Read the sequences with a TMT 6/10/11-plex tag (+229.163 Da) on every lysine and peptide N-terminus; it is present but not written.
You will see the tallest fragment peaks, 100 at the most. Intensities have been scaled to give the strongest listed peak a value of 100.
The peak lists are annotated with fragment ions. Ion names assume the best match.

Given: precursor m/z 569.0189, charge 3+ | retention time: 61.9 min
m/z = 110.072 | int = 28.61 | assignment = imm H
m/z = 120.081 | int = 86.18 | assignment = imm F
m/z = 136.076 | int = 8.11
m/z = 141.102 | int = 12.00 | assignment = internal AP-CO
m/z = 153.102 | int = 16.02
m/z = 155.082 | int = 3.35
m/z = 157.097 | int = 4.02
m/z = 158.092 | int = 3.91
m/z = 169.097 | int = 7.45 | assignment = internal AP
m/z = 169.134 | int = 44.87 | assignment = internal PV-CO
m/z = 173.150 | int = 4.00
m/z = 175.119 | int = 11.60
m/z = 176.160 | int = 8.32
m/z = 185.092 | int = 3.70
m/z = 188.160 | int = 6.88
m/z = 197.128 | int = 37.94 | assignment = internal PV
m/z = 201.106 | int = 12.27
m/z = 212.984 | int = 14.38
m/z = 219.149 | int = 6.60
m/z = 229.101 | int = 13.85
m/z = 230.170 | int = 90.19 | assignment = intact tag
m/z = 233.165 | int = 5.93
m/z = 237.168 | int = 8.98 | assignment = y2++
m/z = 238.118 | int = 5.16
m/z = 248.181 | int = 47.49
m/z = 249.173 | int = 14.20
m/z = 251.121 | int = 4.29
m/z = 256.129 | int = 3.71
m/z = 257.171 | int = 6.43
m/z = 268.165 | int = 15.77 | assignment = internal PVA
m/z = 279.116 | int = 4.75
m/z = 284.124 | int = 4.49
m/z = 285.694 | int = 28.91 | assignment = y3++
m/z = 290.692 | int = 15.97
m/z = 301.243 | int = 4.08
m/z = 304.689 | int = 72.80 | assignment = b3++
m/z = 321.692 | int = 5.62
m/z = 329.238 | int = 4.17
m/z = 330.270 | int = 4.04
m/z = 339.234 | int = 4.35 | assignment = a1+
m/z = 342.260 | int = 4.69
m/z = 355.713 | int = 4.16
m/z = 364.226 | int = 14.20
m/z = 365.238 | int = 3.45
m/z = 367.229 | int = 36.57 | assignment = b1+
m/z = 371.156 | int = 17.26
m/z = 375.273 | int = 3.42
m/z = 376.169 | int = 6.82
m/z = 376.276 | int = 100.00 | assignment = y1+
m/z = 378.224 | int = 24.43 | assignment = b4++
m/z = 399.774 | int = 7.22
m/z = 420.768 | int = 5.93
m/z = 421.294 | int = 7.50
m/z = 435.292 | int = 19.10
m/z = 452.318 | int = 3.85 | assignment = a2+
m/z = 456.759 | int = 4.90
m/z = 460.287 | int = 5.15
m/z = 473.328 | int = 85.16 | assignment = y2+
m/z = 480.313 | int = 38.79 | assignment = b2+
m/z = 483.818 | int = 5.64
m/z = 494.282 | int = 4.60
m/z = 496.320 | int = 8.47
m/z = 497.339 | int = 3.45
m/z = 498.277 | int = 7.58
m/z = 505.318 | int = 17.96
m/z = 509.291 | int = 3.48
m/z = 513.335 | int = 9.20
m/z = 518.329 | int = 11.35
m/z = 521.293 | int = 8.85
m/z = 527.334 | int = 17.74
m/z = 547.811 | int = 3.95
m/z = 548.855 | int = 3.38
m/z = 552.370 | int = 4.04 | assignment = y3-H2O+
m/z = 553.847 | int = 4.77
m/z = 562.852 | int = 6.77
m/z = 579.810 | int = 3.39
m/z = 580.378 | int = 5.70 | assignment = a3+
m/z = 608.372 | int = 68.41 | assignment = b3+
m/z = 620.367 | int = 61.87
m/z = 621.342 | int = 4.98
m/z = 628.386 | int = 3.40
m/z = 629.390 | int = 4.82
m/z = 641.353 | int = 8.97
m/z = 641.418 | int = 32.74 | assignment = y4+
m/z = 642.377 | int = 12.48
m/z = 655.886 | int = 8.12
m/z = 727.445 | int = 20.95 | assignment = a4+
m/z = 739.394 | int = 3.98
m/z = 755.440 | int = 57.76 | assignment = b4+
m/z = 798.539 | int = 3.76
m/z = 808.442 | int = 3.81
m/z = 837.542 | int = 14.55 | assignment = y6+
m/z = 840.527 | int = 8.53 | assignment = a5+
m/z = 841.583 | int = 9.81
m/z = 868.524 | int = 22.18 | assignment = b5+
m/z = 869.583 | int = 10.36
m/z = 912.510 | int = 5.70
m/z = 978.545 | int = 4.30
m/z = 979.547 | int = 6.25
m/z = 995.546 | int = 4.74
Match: HLQFIPVAPPK
Confidence: very strong, 99%
Modified residues: only the fixed ones
Formula: C77[13C]8H135N17[15N]2O17
Error: -8.4 ppm
Bond coverage: 9 of 10
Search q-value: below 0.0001
Protein's organism: Equus caballus
Precursor neutral mass: 1704.035 Da

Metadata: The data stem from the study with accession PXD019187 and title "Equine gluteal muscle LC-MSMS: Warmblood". The sample was taken from Equus caballus. Recorded for this sample: strain: Warmblood; material: gluteus medius muscle; mixed groups: myofibrillar myopathy and control horses in one TMT10 set; extract: RIPA buffer protein extract, tryptic peptides. Proteins were subjected to digestion with trypsin. Tandem mass spectra were obtained on Q Exactive HF.